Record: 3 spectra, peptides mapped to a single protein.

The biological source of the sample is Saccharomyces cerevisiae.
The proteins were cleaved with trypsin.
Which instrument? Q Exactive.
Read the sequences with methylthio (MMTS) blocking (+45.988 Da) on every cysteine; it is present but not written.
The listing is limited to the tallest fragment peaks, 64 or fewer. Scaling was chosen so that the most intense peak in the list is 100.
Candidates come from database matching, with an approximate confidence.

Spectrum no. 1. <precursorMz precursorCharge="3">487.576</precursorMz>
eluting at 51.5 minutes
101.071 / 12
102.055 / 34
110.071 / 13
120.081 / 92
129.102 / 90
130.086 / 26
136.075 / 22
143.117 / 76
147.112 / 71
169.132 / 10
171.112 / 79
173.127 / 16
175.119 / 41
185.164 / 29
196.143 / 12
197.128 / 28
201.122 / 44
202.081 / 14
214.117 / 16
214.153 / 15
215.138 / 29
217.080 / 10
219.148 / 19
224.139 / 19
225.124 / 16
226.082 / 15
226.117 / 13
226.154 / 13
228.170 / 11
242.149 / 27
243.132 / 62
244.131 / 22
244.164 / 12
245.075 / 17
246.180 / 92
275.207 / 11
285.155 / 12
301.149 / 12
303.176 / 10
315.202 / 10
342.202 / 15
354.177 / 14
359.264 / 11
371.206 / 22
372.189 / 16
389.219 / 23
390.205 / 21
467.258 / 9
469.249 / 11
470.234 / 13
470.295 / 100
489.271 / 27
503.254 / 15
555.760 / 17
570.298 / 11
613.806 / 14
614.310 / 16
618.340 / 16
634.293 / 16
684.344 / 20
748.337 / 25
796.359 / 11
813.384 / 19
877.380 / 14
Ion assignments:
171.11	b(2)
143.12	a(2)
175.12	y(1)
102.06	Imm-E
748.34	y(6)
244.13	y(4) 2+
390.21	y(3)
684.34	y(6)-CH4SO
813.38	y(7)-CH4SO
634.29	y(5)
877.38	y(7)
470.23	y(4)-NH3
101.07	Imm-Q
469.25	y(4)-H2O
570.30	y(5)-CH4SO
303.18	y(2)
First choice: VAVNSLENM[+15.9949]PSQR (high, 99%)

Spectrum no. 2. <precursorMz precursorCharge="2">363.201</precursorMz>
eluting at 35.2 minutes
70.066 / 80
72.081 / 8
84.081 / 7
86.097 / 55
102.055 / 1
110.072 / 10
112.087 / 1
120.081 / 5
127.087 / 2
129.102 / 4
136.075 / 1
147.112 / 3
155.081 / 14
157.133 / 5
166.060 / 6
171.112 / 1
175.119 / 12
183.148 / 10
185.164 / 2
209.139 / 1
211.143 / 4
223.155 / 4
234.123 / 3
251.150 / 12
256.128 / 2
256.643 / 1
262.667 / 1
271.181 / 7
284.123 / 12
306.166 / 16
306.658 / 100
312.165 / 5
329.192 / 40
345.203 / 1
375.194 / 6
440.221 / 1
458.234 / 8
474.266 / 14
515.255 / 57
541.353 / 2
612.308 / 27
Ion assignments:
306.66	y(6) 2+
70.07	Imm-P
515.26	y(5)
86.10	Imm-L/I
329.19	y(3)
612.31	y(6)
155.08	internal-PG
284.12	internal-PGE
175.12	y(1)
183.15	a(2)
458.23	y(4)
312.17	y(3)-NH3
211.14	b(2)
127.09	internal-PG-CO
112.09	Imm-R-NH3
102.06	Imm-E
440.22	y(4)-H2O
First choice: LPGEPGR (high, 99%)

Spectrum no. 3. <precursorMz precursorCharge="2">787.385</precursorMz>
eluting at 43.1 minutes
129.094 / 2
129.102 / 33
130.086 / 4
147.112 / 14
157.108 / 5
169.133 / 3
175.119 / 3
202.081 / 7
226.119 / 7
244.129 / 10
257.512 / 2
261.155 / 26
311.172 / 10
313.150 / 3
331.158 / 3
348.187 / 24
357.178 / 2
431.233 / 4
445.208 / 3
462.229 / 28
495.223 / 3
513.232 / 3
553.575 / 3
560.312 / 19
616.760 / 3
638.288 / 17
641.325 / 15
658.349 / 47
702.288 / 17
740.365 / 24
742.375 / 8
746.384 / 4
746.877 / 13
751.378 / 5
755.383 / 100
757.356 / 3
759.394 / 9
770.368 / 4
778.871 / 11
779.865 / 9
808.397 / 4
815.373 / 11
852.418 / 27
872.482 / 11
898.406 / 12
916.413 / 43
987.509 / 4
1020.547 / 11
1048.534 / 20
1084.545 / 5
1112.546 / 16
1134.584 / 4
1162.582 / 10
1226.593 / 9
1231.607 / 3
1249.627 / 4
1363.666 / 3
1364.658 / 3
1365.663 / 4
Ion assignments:
755.38	parent-CH4SO 2+
658.35	y(6)
916.41	b(8)
129.10	y(1)-H2O
462.23	y(4)
852.42	b(8)-CH4SO
261.16	y(2)
348.19	y(3)
1048.53	b(10)-CH4SO
702.29	b(6)
638.29	b(6)-CH4SO
1112.55	b(10)
641.33	y(6)-NH3
147.11	y(1)
898.41	b(8)-H2O
778.87	parent-NH3 2+
872.48	y(8)
815.37	b(7)
1162.58	b(11)-CH4SO
244.13	y(2)-NH3
311.17	internal-PVN
759.39	y(7)
742.38	y(7)-NH3
202.08	internal-NS
1084.55	a(10)
130.09	y(1)-NH3
987.51	y(9)
331.16	y(3)-NH3
First choice: RM[+15.9949]GPEDITPVNSNK (high, 99%)

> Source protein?
Protein LDB19 (LDB19, Q12502).

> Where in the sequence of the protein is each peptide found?
VAVNSLENMPSQR (380-392), LPGEPGR (393-399), RMGPEDITPVNSNK (612-625).

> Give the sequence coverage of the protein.
34 of its 818 residues (4%).